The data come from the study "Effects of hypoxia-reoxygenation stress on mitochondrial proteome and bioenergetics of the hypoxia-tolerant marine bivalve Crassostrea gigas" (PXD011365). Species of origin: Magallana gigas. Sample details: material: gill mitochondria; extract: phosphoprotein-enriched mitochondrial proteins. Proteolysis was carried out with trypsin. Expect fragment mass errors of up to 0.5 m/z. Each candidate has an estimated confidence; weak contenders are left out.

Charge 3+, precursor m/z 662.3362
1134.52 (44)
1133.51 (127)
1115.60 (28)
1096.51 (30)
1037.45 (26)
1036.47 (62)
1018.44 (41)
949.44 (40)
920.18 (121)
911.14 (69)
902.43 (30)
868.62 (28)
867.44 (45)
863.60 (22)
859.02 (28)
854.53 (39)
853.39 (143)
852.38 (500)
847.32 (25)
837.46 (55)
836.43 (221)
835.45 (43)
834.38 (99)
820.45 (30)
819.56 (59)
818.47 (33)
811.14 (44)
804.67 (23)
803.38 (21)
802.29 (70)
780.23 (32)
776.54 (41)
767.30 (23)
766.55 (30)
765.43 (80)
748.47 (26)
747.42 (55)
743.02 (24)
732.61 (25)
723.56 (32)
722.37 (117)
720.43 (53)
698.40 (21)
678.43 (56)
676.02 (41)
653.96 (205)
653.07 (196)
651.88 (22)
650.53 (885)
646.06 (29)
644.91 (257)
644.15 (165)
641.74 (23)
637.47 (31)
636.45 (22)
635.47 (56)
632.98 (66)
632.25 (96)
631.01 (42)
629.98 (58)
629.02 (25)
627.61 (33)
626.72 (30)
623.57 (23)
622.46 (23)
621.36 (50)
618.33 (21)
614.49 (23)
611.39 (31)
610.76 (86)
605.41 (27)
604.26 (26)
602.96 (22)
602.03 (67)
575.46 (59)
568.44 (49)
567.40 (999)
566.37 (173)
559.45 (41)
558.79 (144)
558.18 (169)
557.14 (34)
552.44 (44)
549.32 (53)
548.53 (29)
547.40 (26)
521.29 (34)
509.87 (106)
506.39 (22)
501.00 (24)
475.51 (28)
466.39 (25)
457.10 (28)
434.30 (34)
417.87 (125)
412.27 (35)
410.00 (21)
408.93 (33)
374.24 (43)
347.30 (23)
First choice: HLIANESSPSLNSNSSSIK
Estimated probability: 99%
Calculated monoisotopic mass: 1983.9861 Da; Mass error: +0.3 ppm; Intensity explained: 45%; Bonds covered: 9 of 18; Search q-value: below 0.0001; Neutral mass: 1983.987 Da
Assigned peaks: 567.40 = y11++ | 852.38 = b8 | 836.43 = y8 | 566.37 = b11-H2O++ | 558.79 = y11-NH3++ or y11-H2O++ | 853.39 = b8 iso1 | 1133.51 = y11 | 417.87 = b8-H2O++ | 920.18 = b18++ | 722.37 = y7 | 509.87 = b10-H2O++ or y10-H2O++ | 834.38 = b8-H2O | 632.25 = b12++ | 610.76 = y12++ | 765.43 = b7 | 678.43 = b6 | 837.46 = y8 iso1 | 747.42 = b7-H2O | 549.32 = b5 | 1134.52 = y11 iso1 | 434.30 = y4 | 723.56 = y7 iso1 | 766.55 = b7 iso1 | 748.47 = b7-H2O iso1 | 347.30 = y3